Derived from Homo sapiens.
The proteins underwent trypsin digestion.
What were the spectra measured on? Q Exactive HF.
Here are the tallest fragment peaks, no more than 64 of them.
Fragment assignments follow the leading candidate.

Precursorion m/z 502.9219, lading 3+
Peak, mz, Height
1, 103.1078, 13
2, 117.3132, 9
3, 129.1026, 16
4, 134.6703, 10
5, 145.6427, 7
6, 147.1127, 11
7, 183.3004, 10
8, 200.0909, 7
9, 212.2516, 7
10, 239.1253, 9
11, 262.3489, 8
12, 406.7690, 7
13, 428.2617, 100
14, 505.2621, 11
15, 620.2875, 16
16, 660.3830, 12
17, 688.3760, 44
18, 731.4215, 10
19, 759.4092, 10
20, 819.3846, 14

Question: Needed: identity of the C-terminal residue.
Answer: Lysine [K].

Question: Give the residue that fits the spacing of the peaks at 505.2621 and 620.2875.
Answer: Subtraction gives 115.0254, which matches the residue mass of aspartate (D) (115.0269).

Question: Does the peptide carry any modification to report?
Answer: No, there is none to report.

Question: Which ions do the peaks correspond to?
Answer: 129.1026 [y1-H2O], 147.1127 [y1], 428.2617 [b4], 505.2621 [y4], 620.2875 [y5], 660.3830 [a6], 688.3760 [b6], 731.4215 [a7], 759.4092 [b7], 819.3846 [y7]

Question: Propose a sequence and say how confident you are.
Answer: RSLAPYAQDTQEK, high

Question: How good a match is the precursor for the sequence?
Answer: Since the calculated m/z is 502.9231, the error works out to -2.4 ppm.